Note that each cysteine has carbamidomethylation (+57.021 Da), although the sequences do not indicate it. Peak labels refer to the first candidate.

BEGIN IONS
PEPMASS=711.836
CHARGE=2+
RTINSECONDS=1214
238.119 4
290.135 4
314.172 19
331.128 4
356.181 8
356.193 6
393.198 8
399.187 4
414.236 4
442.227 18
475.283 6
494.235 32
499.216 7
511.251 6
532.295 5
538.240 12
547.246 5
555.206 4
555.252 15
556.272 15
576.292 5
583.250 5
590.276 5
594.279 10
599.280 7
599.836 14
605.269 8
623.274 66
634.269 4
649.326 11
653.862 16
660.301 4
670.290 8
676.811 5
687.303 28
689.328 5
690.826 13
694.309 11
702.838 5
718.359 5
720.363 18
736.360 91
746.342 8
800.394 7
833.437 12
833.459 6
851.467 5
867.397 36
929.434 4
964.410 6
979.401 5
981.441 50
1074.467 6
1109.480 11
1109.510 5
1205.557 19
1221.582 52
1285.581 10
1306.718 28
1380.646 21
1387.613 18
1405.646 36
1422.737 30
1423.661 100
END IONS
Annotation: b3 314.17, internal LQN 356.19, a4 414.24, b4 442.23, y3 494.24, y8 2+ 555.25, b5 556.27, y4-H2O 605.27, y4 623.27, b6-NH3 670.29, b6 687.30, parent-H2O 2+ 702.84, y5-H2O 718.36, y5 736.36, b7 800.39, y6 867.40, b8 929.43, y7-NH3 964.41, y7 981.44, y8 1109.51, y9-NH3 1205.56
Top hit: AELQNMLETW(+31.99)R
Assignment confidence: 85%
Modified residues: dioxidation on W10
Explained intensity: 44%
Cleavages seen: 6 of 10
Protein match: ATPase AAA-2 domain protein (Amuc_0059, B2ULB6)
Order taken from the database: A1-L3, T9-R11

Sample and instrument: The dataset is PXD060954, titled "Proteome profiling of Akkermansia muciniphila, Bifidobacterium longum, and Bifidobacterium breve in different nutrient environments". The sample under study is from Akkermansia muciniphila ATCC BAA-835. Digestion: trypsin. Spectra from timsTOF Pro.